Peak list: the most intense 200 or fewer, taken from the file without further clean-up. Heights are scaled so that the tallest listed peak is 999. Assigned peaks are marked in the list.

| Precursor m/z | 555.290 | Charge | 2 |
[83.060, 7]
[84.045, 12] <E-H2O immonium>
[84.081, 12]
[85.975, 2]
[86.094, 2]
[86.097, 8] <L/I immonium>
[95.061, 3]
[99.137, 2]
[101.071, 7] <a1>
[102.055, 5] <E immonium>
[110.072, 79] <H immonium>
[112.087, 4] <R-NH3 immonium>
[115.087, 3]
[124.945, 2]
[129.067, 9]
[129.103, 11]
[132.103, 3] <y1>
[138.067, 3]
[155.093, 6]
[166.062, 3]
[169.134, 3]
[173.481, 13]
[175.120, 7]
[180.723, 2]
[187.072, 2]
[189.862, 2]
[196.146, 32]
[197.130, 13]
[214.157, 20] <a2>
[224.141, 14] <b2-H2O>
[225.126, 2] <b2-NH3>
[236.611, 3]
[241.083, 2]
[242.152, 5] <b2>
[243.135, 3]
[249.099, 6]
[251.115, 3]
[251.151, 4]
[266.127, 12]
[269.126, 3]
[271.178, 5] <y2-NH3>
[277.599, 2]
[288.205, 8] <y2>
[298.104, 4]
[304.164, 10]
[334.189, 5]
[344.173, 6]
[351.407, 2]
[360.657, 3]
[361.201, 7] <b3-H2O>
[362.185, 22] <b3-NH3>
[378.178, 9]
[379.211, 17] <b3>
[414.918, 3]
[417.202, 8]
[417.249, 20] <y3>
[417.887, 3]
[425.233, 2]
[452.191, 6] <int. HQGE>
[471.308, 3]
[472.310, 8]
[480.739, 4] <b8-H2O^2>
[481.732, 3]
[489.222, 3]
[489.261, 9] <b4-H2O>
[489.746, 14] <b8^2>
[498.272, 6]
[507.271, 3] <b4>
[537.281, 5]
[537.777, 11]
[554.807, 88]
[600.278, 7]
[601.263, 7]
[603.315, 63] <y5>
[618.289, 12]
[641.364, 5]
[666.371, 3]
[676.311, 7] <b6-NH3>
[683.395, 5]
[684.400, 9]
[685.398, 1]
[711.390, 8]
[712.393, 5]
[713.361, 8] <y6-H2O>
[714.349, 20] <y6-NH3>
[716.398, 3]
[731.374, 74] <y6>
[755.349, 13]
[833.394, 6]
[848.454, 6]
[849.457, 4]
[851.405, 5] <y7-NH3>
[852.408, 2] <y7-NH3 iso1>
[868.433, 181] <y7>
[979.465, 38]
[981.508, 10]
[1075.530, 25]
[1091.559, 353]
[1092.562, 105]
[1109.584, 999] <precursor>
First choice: QIHQGEERL
Match confidence: 0.99
Mods: none
Formula: C46H76N16O16
Calculated mass: 1108.5625 Da
Share of listed intensity explained: 62%
Bond coverage: 6 of 8
Protein match: Structural maintenance of chromosomes protein 6 (SMC6, Q96SB8)
Species: Homo sapiens
Precursor neutral mass: 1108.565 Da
Residues the ladder does not order: Q1-I2, G5-E6

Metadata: The sample material stems from Homo sapiens. Recorded for this sample: run type: fraction series; strain: SK-N-MC expressing HLA-A*02:01; material: cells; health: Ewing sarcoma; treatment: untreated; extract: HLA class I peptides (bb7.2 immunoprecipitation); fraction: 1. Was there a digestion step? No, the peptides were measured without protease treatment. Data acquired on Orbitrap Fusion.